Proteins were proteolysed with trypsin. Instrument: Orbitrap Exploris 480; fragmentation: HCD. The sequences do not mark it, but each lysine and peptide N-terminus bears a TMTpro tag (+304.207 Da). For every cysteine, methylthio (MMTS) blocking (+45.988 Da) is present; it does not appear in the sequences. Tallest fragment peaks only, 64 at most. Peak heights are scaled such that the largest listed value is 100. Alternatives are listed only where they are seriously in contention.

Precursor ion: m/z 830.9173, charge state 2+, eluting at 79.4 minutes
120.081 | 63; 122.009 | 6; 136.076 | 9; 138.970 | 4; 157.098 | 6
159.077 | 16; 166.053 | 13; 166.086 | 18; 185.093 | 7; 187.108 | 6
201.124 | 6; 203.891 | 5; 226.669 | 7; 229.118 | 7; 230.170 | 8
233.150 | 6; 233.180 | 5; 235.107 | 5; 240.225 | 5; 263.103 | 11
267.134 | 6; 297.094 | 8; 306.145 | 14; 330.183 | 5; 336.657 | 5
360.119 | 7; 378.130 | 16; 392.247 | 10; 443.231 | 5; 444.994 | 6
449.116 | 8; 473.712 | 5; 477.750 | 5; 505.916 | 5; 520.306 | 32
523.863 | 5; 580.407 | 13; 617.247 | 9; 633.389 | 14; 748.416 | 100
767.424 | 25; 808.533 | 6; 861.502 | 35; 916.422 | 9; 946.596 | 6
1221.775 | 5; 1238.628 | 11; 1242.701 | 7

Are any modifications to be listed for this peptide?
No modifications to list.

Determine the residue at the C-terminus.
F = phenylalanine.

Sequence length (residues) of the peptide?
12 residues.

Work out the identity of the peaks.
166.086 is y1 +F; 267.134 is y2 +T; 392.247 is b1 +S; 520.306 is b2 +Q; 633.389 is b3 +L; 748.416 is b4 +D; 861.502 is b5 +L; 1238.628 is b8 +FDD; 306.145 is y3-H2O; 157.098 is int VG; 159.077 is int GT; 201.124 is int LD-CO; 229.118 is int LD; 235.107 is int FD-CO; 263.103 is int FD; 378.130 is int FDD; 120.081 is imm(F)

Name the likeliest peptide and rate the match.
SQLDLFDDVGTF (prob. 99%)

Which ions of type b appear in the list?
b1, b2, b3, b4, b5 and b8.

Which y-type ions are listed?
y1 and y2.

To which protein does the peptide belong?
ADP-ribosylation factor GTPase-activating protein 2 (ARFGAP2, Q8N6H7), residues 340 to 351.

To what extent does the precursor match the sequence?
The theoretical value, m/z 830.9231, yields a relative error of -7.0 ppm.